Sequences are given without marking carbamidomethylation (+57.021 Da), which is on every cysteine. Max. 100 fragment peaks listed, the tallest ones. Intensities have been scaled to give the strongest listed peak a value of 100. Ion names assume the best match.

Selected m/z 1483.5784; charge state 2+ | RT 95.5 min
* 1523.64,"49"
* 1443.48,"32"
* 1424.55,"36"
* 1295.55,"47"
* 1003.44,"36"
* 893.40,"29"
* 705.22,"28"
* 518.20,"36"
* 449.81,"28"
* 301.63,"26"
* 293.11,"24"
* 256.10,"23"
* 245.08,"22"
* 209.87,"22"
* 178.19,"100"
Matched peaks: {"1523.64": "b13", "1295.55": "b11", "1003.44": "b9", "518.20": "b5", "1443.48": "y14", "293.11": "y2-H2O", "245.08": "b2"}
Best match: EDMAALEKDYEEVGADSADGEDEGEEY
Match confidence: about even
Other contenders: none in contention

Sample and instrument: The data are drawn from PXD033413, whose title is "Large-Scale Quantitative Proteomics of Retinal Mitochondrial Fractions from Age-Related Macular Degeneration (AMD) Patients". Organism(s): Homo sapiens. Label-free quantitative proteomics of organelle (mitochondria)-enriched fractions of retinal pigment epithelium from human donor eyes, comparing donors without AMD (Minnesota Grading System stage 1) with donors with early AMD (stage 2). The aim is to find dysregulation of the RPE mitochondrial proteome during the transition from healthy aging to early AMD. Experimental condition: material: retinal pigment epithelium, organelle-enriched fraction; clinical group: early AMD (Minnesota Grading System stage 2). Protease: trypsin. Measurements were performed with Orbitrap Fusion Lumos as the instrument.